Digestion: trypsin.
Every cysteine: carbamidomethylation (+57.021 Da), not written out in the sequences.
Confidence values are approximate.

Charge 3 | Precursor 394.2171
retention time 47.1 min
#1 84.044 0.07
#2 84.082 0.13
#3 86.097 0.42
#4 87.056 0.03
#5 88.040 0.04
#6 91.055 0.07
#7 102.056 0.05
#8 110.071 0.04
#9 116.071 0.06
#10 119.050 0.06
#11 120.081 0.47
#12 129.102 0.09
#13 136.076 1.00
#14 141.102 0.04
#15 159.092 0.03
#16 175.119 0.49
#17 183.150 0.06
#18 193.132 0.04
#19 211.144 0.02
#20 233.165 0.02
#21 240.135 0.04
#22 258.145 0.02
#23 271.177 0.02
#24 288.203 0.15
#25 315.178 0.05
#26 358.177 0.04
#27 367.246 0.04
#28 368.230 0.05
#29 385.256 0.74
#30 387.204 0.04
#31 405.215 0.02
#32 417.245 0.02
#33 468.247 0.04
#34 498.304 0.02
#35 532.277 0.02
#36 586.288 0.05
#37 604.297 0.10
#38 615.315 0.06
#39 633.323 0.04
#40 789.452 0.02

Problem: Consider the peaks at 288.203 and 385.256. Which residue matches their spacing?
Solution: The distance between the peaks is 97.053, which fits the residue mass of proline (P), 97.053.

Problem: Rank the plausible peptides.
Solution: EKLDFYPLR
Confidence in the match: very strong, 99%

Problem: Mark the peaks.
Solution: 175.119 -> y1, 288.203 -> y2, 385.256 -> y3, 193.132 -> y3^2, 258.145 -> b2, 633.323 -> b5, 271.177 -> y2-NH3, 367.246 -> y3-H2O, 368.230 -> y3-NH3, 240.135 -> b2-H2O, 468.247 -> b4-H2O, 615.315 -> b5-H2O, 102.056 -> a1, 183.150 -> internal-PL-CO, 211.144 -> internal-PL, 84.044 -> Imm-E-H2O, 84.082 -> Imm-K-NH3, 86.097 -> Imm-L/I, 88.040 -> Imm-D, 120.081 -> Imm-F, 136.076 -> Imm-Y

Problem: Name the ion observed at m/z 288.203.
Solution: m/z 288.203 is y2: the last 2 residues (LR), charge 1+.

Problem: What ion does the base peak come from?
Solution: The annotation at m/z 136.076 is Imm-Y, which stands for the immonium ion of tyrosine.

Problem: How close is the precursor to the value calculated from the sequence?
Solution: Referenced to the computed m/z of 394.2169, the error is +0.6 ppm.